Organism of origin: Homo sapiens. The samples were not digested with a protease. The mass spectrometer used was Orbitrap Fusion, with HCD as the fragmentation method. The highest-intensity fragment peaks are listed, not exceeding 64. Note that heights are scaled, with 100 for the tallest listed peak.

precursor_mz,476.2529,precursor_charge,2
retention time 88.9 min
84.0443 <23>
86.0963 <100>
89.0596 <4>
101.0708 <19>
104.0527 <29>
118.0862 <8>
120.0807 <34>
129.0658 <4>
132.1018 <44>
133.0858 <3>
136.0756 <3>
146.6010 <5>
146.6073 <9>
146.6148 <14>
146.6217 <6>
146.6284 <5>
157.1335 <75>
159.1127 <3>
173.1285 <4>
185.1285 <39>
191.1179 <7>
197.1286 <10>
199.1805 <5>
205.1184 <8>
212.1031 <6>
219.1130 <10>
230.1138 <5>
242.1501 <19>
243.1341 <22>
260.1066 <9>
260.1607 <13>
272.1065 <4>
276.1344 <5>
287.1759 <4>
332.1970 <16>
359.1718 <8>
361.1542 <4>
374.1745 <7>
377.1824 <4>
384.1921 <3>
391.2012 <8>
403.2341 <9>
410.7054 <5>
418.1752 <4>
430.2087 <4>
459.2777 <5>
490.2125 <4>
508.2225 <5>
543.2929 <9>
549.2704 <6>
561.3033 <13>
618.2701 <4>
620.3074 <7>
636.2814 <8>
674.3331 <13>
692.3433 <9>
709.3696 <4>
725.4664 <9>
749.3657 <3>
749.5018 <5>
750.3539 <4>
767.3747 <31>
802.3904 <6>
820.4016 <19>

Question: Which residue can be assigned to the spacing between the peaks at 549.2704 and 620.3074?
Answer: A residue mass of 71.0371, that of alanine (A), matches the observed gap of 71.0370.

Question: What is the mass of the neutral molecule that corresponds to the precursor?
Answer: Result 950.491 Da; calc: (m/z − 1.00728) × 2.

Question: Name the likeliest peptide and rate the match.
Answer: AIFAGTMQL
ID confidence: 0.99

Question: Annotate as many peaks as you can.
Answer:
Imm-Q-NH3	84.0443
Imm-L/I	86.0963
Imm-Q	101.0708
Imm-M	104.0527
Imm-F	120.0807
int AG	129.0658
y1	132.1018
a2	157.1335
b2	185.1285
int FA-CO	191.1179
int AGT-H2O	212.1031
int FA	219.1130
int AGT	230.1138
y2-H2O	242.1501
y2-NH3	243.1341
int MQ	260.1066
y2	260.1607
int FAG	276.1344
b3	332.1970
int TMQ	361.1542
y3-NH3	374.1745
int FAGT	377.1824
y3	391.2012
b4	403.2341
int GTMQ	418.1752
b6-H2O	543.2929
y5	549.2704
b6	561.3033
y6	620.3074
b7-H2O	674.3331
b7	692.3433
y7-H2O	749.3657
y7-NH3	750.3539
y7	767.3747
b8-H2O	802.3904
b8	820.4016

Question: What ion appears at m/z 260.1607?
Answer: The ion y2 accounts for m/z 260.1607: the last 2 residues (QL), charge 1+.

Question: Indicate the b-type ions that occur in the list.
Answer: b2, b3, b4, b6, b7 and b8.